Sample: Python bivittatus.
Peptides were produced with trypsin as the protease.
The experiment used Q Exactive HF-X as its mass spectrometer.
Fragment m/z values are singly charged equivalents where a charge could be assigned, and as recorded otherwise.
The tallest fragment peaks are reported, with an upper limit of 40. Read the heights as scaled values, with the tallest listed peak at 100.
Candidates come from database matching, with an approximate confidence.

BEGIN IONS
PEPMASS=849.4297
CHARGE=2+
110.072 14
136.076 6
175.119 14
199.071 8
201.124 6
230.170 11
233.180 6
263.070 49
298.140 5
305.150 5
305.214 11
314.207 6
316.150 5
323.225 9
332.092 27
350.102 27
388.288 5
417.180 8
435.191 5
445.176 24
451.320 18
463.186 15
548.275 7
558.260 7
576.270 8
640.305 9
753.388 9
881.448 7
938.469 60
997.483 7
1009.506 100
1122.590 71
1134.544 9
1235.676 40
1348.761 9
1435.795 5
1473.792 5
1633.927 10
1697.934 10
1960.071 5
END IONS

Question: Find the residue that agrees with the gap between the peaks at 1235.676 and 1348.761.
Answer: The step is 113.085; leucine or isoleucine (L/I) has residue mass 113.084 and matches it.

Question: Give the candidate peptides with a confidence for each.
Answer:
1) M[+15.9949]DSLLIAGQINTYSR 99%

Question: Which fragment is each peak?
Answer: 136.076 imm. Y | 175.119 y1 | 199.071 b2-64 | 201.124 internal-SL | 263.070 b2 | 298.140 internal-DSL-18 | 314.207 internal-SLL | 316.150 internal-DSL | 332.092 b3-18 | 350.102 b3 | 435.191 a4 | 445.176 b4-18 | 463.186 b4 | 548.275 a5 | 558.260 b5-18 | 576.270 b5 | 640.305 y5 | 753.388 y6 | 881.448 y7 | 938.469 y8 | 1009.506 y9 | 1122.590 y10 | 1235.676 y11 | 1348.761 y12 | 1435.795 y13